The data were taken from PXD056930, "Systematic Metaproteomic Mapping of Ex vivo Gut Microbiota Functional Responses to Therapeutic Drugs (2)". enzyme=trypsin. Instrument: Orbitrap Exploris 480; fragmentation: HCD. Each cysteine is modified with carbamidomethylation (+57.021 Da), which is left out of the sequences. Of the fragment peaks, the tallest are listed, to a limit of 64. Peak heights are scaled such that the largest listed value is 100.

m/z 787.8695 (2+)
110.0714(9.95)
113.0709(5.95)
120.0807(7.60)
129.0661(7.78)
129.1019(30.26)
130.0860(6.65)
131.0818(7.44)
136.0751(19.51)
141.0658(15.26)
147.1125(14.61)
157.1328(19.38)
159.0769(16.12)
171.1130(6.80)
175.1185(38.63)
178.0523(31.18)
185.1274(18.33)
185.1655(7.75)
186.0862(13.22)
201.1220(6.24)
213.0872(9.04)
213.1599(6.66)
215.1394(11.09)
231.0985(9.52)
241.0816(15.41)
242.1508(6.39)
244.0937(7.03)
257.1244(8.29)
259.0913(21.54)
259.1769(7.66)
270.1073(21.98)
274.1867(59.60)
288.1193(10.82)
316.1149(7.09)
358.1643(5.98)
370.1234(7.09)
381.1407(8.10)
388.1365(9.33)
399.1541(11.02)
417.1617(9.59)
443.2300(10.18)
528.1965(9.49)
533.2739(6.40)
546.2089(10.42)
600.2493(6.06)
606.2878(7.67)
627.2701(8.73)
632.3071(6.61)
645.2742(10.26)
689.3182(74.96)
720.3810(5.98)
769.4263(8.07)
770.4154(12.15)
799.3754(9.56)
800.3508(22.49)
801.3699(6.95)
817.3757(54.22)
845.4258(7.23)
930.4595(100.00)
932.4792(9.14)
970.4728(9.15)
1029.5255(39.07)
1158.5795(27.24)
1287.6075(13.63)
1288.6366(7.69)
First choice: GTEEEVLQGNEDVR
Posterior probability: 0.99
Chemical formula: C63H103N19O28; Monoisotopic mass: 1573.7220 Da; Precursor error: +1.6 ppm; Intensity explained: 68%; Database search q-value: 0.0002; Measured neutral mass: 1573.724 Da; Order taken from the database: G1-T2, N10-D12
Annotated peaks: 175.1185 = y1 | 274.1867 = y2 | 632.3071 = y5 | 689.3182 = y6 | 817.3757 = y7 | 930.4595 = y8 | 1029.5255 = y9 | 1158.5795 = y10 | 1287.6075 = y11 | 159.0769 = b2 | 288.1193 = b3 | 417.1617 = b4 | 546.2089 = b5 | 645.2742 = b6 | 799.3754 = y7-H2O | 800.3508 = y7-NH3 | 141.0658 = b2-H2O | 270.1073 = b3-H2O | 399.1541 = b4-H2O | 528.1965 = b5-H2O | 627.2701 = b6-H2O | 131.0818 = a2 | 185.1655 = internal VL-CO | 186.0862 = internal QG | 213.0872 = internal TE-H2O | 213.1599 = internal VL | 231.0985 = internal TE | 241.0816 = internal EE-H2O | 242.1508 = internal LQ | 244.0937 = internal NE | 259.0913 = internal EE | 370.1234 = internal EEE-H2O | 388.1365 = internal EEE